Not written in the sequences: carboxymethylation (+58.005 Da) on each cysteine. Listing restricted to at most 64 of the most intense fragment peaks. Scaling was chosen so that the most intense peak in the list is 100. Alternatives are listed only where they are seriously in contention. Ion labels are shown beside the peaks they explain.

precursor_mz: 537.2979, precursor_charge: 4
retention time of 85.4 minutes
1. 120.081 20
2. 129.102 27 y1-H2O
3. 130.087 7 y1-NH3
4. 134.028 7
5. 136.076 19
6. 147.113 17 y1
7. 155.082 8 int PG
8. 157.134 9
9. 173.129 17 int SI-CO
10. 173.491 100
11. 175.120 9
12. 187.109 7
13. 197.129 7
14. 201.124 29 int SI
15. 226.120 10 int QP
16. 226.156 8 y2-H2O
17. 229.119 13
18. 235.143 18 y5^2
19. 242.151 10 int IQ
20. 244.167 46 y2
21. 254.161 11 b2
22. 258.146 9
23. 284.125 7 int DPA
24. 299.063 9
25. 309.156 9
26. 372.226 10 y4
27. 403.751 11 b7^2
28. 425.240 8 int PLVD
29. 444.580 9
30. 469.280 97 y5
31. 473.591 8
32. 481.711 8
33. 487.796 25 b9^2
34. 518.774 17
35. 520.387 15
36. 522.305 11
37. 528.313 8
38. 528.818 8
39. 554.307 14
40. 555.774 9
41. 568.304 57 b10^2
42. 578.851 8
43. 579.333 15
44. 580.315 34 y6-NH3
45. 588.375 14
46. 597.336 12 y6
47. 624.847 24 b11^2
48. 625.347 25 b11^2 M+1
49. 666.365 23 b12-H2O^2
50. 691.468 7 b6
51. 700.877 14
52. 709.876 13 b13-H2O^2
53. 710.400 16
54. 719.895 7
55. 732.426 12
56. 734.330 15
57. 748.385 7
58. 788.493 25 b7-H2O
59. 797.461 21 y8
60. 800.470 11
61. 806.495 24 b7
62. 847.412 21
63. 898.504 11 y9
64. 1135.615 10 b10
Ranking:
- RPKPLVDPACITSIQPGAPK | 99%
Mods: only the fixed ones | Error: +0.4 ppm | Cleavages seen: 12 of 19 | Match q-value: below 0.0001 | Precursor neutral mass: 2145.162 Da | Stretches of unproven order: R1-P2, K3-V6, P8-A9, S13-I14, G17-A18

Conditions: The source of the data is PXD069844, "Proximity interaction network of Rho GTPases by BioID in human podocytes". The origin of the sample is Homo sapiens. The proteins had been digested by trypsin. Source instrument: Orbitrap Fusion.